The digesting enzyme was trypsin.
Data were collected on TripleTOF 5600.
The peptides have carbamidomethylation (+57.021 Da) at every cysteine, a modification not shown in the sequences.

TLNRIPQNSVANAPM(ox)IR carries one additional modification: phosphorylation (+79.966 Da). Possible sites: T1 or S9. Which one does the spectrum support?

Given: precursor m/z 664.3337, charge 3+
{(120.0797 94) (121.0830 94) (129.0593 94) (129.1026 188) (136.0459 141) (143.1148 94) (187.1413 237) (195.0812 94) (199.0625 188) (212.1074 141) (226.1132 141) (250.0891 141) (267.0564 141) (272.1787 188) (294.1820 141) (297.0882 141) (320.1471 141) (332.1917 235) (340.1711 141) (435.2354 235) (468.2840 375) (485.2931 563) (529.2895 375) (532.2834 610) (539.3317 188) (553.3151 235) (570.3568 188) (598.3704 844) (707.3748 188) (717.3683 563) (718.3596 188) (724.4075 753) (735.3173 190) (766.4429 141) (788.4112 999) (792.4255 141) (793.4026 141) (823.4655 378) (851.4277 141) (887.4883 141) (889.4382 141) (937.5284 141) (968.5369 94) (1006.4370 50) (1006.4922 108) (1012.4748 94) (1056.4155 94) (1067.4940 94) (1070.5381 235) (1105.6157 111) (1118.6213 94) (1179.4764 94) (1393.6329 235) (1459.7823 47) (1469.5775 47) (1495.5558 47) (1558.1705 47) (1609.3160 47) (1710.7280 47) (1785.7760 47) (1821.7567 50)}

The location is S9: TLNRIPQNS(ph)VANAPM(ox)IR. Modification at S9 explains b5 at 598.3704, b7 at 823.4655 and y12 at 1393.6329; modification at T1 does not.

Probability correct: 99%
Peak assignments: 187.1413 [a2]; 435.2354 [y3]; 532.2834 [y4]; 539.3317 [y5-CH4SO]; 553.3151 [b10-H3PO4++]; 598.3704 [b5]; 717.3683 [y6]; 724.4075 [y7-CH4SO]; 788.4112 [y7]; 823.4655 [b7]; 887.4883 [y8]; 937.5284 [b8]; 1070.5381 [y10-H3PO4]; 1105.6157 [b10-H3PO4]; 1393.6329 [y12]